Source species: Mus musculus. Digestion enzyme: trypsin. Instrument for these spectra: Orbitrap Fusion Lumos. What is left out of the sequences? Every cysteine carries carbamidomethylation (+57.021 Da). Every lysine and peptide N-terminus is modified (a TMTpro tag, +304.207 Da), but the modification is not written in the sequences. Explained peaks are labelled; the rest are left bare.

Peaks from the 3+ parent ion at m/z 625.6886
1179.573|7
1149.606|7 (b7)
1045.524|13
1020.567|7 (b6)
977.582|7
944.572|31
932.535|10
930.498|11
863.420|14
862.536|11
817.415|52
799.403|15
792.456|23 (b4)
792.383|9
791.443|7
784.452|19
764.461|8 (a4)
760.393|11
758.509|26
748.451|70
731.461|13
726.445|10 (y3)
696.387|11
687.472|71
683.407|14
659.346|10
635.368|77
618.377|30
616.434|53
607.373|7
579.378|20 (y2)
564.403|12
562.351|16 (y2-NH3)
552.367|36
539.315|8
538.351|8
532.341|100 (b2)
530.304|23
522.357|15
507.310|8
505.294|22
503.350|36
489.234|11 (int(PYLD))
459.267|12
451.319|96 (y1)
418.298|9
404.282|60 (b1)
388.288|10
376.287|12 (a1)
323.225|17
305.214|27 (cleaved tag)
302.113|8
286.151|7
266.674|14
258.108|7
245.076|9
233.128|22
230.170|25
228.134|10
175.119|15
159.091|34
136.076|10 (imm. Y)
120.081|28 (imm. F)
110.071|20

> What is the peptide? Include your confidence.
VQPYLDEFQK
Match confidence: 98%
Apparently also in the isolation window: VVLAAADLGTEAGVQR, charge 3, m/z 625.36; its peaks: y1 175.119, y4 459.267, b2 503.350, y5 530.304, b3 616.434, y6 659.346, b4 687.472, b5 758.509, y7 760.393, y8 817.415, y9 930.498, b7 944.572, y10 1045.524